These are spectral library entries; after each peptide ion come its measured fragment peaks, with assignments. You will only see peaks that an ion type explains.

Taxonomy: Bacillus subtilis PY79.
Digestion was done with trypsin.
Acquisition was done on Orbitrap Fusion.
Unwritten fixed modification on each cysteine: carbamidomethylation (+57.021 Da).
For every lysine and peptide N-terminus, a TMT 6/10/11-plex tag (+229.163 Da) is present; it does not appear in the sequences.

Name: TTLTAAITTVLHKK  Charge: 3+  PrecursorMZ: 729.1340
    mz 110.072 abund 45 = immonium H
    mz 187.144 abund 15 = internal-TL-CO
    mz 197.129 abund 14 = internal-TL-H2O
    mz 215.140 abund 18 = internal-TL
    mz 230.171 abund 378 = cleaved tag
    mz 244.130 abund 20 = internal-TAA
    mz 303.224 abund 38 = a1
    mz 331.219 abund 84 = b1
    mz 357.214 abund 13 = internal-LTAA
    mz 376.277 abund 168 = y1
    mz 404.272 abund 27 = a2
    mz 414.256 abund 20 = b2-H2O
    mz 432.267 abund 122 = b2
    mz 495.326 abund 23 = internal-HK
    mz 517.356 abund 50 = a3
    mz 527.340 abund 17 = b3-H2O
    mz 545.351 abund 119 = b3
    mz 618.404 abund 20 = a4
    mz 628.389 abund 81 = b4-H2O
    mz 646.399 abund 165 = b4
    mz 689.437 abund 54 = a5
    mz 699.427 abund 128 = b5-H2O
    mz 717.437 abund 299 = b5
    mz 723.467 abund 33 = p-NH3+++
    mz 733.535 abund 270 = y2
    mz 760.479 abund 31 = a6
    mz 788.474 abund 580 = b6
    mz 870.595 abund 439 = y3
    mz 901.558 abund 209 = b7
    mz 983.678 abund 308 = y4
    mz 984.591 abund 69 = b8-H2O
    mz 1002.604 abund 112 = b8
    mz 1082.747 abund 98 = y5
    mz 1085.641 abund 121 = b9-H2O
    mz 1103.653 abund 24 = b9
    mz 1183.793 abund 84 = y6
    mz 1184.710 abund 48 = b10-H2O
    mz 1202.726 abund 17 = b10
    mz 1284.842 abund 184 = y7
    mz 1315.806 abund 34 = b11
    mz 1397.926 abund 29 = y8
    mz 1468.958 abund 50 = y9
    mz 1641.052 abund 52 = y11
    mz 1810.127 abund 22 = b13
    mz 2185.395 abund 1000 = p
Confidence in the match: confident, 99%

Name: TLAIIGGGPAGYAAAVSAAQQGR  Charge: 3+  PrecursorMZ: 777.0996
    mz 136.076 abund 133 = immonium Y
    mz 141.102 abund 36 = internal-PA-CO
    mz 158.093 abund 22 = y1-NH3
    mz 169.097 abund 44 = internal-PA
    mz 175.119 abund 72 = y1
    mz 214.119 abund 19 = internal-AAA
    mz 226.119 abund 92 = internal-GPA
    mz 230.171 abund 427 = cleaved tag
    mz 232.141 abund 31 = y2
    mz 283.141 abund 32 = internal-GGPA
    mz 292.130 abund 19 = internal-AGY
    mz 331.219 abund 25 = b1
    mz 343.174 abund 29 = y3-NH3
    mz 360.200 abund 25 = y3
    mz 444.303 abund 65 = b2
    mz 488.259 abund 32 = y4
    mz 515.341 abund 265 = b3
    mz 559.296 abund 77 = y5
    mz 600.432 abund 19 = a4
    mz 628.425 abund 457 = b4
    mz 630.334 abund 92 = y6
    mz 717.366 abund 341 = y7
    mz 741.510 abund 291 = b5
    mz 798.531 abund 177 = b6
    mz 816.435 abund 229 = y8
    mz 855.553 abund 237 = b7
    mz 887.473 abund 259 = y9
    mz 912.575 abund 1000 = b8
    mz 958.509 abund 255 = y10
    mz 1009.629 abund 143 = b9
    mz 1029.547 abund 174 = y11
    mz 1080.668 abund 149 = b10
    mz 1137.685 abund 214 = b11
    mz 1192.612 abund 65 = y12
    mz 1249.633 abund 118 = y13
    mz 2329.300 abund 187 = p
Confidence in the match: confident, 99%

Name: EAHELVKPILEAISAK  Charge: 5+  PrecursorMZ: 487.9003
    mz 102.055 abund 25 = immonium E
    mz 183.150 abund 44 = internal-PI-CO
    mz 211.145 abund 39 = internal-PI
    mz 230.171 abund 218 = cleaved tag
    mz 284.159 abund 70 = b3++
    mz 376.277 abund 267 = y1
    mz 430.251 abund 65 = b2
    mz 447.314 abund 137 = y2
    mz 454.756 abund 28 = b6++
    mz 457.335 abund 30 = internal-VK
    mz 534.347 abund 334 = y3
    mz 567.311 abund 51 = b3
    mz 570.420 abund 37 = internal-LVK
    mz 696.351 abund 513 = b4
    mz 809.437 abund 305 = b5
    mz 1237.767 abund 80 = a7
    mz 1265.765 abund 1000 = b7
    mz 1475.897 abund 163 = b9
Confidence in the match: confident, 99%

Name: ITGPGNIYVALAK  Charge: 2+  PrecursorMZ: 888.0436
    mz 136.076 abund 56 = immonium Y
    mz 230.171 abund 1000 = cleaved tag
    mz 269.126 abund 48 = internal-PGN
    mz 315.261 abund 241 = a1
    mz 343.256 abund 232 = b1
    mz 376.278 abund 309 = y1
    mz 416.311 abund 26 = a2
    mz 444.304 abund 106 = b2
    mz 447.316 abund 159 = y2
    mz 473.330 abund 28 = a3
    mz 501.327 abund 95 = b3
    mz 560.402 abund 101 = y3
    mz 631.438 abund 195 = y4
    mz 655.402 abund 35 = b5
    mz 730.507 abund 65 = y5
    mz 741.453 abund 56 = a6
    mz 769.446 abund 270 = b6
    mz 854.536 abund 71 = a7
    mz 882.532 abund 199 = b7
    mz 893.575 abund 135 = y6
    mz 1006.656 abund 25 = y7
    mz 1045.598 abund 200 = b8
    mz 1116.669 abund 35 = a9
    mz 1144.661 abund 110 = b9
    mz 1215.707 abund 100 = b10
    mz 1274.779 abund 47 = y10
    mz 1328.792 abund 39 = b11
    mz 1331.807 abund 43 = y11
    mz 1399.809 abund 30 = b12
    mz 1432.851 abund 49 = y12
Confidence in the match: confident, 99%

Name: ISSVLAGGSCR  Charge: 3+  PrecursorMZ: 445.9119
    mz 112.087 abund 16 = immonium R-NH3
    mz 133.043 abund 39 = immonium C(cam)
    mz 158.093 abund 69 = y1-NH3
    mz 175.119 abund 142 = y1
    mz 230.171 abund 400 = cleaved tag
    mz 231.100 abund 16 = y4-H2O++
    mz 248.071 abund 30 = internal-SC
    mz 315.260 abund 107 = a1
    mz 318.124 abund 114 = y2-NH3
    mz 335.150 abund 40 = y2
    mz 343.255 abund 215 = b1
    mz 405.156 abund 41 = y3-NH3
    mz 412.277 abund 35 = b2-H2O
    mz 422.183 abund 45 = y3
    mz 430.288 abund 224 = b2
    mz 462.178 abund 31 = y4-NH3
    mz 479.205 abund 143 = y4
    mz 489.325 abund 206 = a3
    mz 499.309 abund 306 = b3-H2O
    mz 517.320 abund 1000 = b3
    mz 518.215 abund 21 = y5-H2O
    mz 519.200 abund 66 = y5-NH3
    mz 536.227 abund 731 = y5
    mz 588.394 abund 362 = a4
    mz 589.252 abund 19 = y6-H2O
    mz 590.237 abund 46 = y6-NH3
    mz 598.379 abund 184 = b4-H2O
    mz 607.264 abund 575 = y6
    mz 616.389 abund 767 = b4
    mz 701.479 abund 35 = a5
    mz 720.349 abund 91 = y7
    mz 729.474 abund 172 = b5
Confidence in the match: confident, 99%